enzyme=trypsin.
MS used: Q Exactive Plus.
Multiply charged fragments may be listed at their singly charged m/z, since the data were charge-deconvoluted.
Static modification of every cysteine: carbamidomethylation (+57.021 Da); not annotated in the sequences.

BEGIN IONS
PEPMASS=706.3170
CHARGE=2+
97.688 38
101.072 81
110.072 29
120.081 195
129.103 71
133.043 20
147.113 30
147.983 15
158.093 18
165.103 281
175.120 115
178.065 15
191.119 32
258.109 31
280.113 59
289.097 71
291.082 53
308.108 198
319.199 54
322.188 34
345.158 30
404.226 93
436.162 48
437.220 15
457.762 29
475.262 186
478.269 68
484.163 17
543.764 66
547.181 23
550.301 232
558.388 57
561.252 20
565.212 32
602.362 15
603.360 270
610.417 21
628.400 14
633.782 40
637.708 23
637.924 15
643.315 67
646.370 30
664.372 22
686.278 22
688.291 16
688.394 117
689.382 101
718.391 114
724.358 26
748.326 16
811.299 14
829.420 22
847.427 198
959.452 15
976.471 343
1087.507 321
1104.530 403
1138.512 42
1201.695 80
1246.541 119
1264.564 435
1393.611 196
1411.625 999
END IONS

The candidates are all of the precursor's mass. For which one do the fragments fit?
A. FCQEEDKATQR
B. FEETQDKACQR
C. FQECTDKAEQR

A

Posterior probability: 99%
Peak identities: {"175.120": "y(1)+ +R", "404.226": "y(3)+ +TQ", "475.262": "y(4)+ +A", "603.360": "y(5)+ +K", "718.391": "y(6)+ +D", "847.427": "y(7)+ +E", "976.471": "y(8)+ +E", "1104.530": "y(9)+ +Q", "1264.564": "y(10)+ +C", "308.108": "b(2)+ +FC", "436.162": "b(3)+ +Q", "565.212": "b(4)+ +E", "158.093": "y(1)-NH3+", "829.420": "y(7)-H2O+", "959.452": "y(8)-NH3+", "1087.507": "y(9)-NH3+", "543.764": "y(9)-H2O++", "1246.541": "y(10)-H2O+", "280.113": "a(2)+", "1411.625": "precursor+", "258.109": "internal QE", "289.097": "internal CQ", "547.181": "internal CQEE", "101.072": "Q immonium", "120.081": "F immonium", "133.043": "C(cam) immonium"}